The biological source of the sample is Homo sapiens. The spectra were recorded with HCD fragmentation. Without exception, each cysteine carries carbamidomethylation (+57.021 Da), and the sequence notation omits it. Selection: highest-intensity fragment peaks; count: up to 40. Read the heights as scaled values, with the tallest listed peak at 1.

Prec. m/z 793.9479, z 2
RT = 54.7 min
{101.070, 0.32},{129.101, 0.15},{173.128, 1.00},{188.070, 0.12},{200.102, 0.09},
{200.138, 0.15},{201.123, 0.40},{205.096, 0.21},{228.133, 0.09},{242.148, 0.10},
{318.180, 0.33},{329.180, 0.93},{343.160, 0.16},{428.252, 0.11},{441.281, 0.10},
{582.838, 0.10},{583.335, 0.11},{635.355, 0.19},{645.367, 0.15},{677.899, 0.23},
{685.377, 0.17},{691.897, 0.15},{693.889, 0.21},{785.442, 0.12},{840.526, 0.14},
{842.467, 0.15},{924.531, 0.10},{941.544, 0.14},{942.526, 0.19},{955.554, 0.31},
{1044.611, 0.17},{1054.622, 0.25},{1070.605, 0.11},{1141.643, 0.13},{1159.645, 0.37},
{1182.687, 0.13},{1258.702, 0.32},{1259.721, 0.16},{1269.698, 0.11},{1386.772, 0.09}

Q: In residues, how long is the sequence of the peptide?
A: Its length is 14 residues.

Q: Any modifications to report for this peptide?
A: Nope.

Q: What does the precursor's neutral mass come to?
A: Multiplying (m/z − 1.00728) by 2 gives a neutral mass of 1585.881 Da.

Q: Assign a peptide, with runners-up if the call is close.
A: SIQVDGKTIKAQIW (0.99)

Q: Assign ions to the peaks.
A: immonium Q at 101.070 | a2 at 173.128 | int AQ at 200.102 | int KA at 200.138 | b2 at 201.123 | y1 at 205.096 | int QV at 228.133 | int IQ at 242.148 | y2 at 318.180 | b3 at 329.180 | int QVD at 343.160 | b4 at 428.252 | int IKAQ at 441.281 | b12++ at 635.355 | y5 at 645.367 | y12-NH3++ at 685.377 | b13++ at 691.897 | y12++ at 693.889 | prec-NH3++ at 785.442 | y7-NH3 at 842.467 | b9-H2O at 924.531 | b9 at 942.526 | y9 at 1044.611 | b10 at 1070.605 | b11 at 1141.643 | y10 at 1159.645 | y11 at 1258.702 | b12 at 1269.698 | y12 at 1386.772